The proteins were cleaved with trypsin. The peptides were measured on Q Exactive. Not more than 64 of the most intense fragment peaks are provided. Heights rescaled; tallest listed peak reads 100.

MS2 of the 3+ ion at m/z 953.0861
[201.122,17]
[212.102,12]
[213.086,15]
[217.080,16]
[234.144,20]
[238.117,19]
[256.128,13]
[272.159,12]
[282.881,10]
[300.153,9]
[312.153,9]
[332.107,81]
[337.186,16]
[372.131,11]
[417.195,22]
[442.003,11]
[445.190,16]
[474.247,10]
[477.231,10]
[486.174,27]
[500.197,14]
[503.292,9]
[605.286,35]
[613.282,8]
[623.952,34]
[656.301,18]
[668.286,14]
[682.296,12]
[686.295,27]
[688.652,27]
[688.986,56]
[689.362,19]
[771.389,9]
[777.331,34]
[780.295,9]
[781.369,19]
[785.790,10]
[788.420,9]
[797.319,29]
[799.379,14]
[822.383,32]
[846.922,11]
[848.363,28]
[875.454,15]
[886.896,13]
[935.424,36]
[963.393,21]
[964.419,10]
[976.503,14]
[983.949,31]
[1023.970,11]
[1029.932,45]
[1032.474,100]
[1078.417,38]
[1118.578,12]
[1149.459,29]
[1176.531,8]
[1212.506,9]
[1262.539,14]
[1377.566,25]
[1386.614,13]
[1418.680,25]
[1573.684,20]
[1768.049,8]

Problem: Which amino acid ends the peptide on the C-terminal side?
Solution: Lysine, written K.

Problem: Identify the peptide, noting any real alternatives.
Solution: TDDIPASVPNC[+57.0215]NPVDLADDAGDGAQDSK
How sure: 0.99
Close rivals: none

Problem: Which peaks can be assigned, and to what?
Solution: 217.080 is b2; 234.144 is y2; 238.117 is internal PAS-H2O; 256.128 is internal PAS; 300.153 is internal DLA; 312.153 is internal PVD; 332.107 is b3; 372.131 is internal PNC[+57.0215]; 417.195 is a4; 445.190 is b4; 477.231 is y4; 486.174 is internal PNC[+57.0215]N; 605.286 is y6; 613.282 is b6; 682.296 is b7-H2O; 771.389 is a8; 777.331 is y8; 781.369 is b8-H2O; 799.379 is b8; 848.363 is y9; 963.393 is y10; 1029.932 is y20^2; 1078.417 is y11; 1149.459 is y12; 1262.539 is y13; 1377.566 is y14; 1573.684 is y16

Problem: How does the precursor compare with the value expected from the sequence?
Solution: theoretical_mz=953.0858; error=+0.3 ppm.

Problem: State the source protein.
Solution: Clustered mitochondria protein homolog (CLUH, A0A671XM97), residues 5 to 32.

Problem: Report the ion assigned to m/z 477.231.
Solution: At m/z 477.231: y4, corresponding to the last 4 residues (QDSK), charge 1+.